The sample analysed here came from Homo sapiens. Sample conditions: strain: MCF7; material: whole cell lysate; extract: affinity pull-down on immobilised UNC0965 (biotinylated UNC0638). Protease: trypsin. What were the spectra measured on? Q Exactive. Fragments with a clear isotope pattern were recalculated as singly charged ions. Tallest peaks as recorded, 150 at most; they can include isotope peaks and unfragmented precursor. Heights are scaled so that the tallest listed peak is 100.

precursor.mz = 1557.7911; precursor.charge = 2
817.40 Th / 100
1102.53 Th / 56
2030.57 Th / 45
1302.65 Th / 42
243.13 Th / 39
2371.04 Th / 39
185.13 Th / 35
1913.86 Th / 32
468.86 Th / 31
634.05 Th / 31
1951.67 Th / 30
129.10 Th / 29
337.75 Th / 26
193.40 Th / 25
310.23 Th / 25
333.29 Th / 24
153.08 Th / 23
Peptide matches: {"AIAQSQSVQESLESLLQSIGEVEQNLEGK": 0.60, "something else": 0.40}
Observed mass: 3113.568 Da
Matched peaks:
- y7+, 817.40
- y10+, 1102.53
- y12+, 1302.65
- b2+, 185.13
- y1-H2O+, 129.10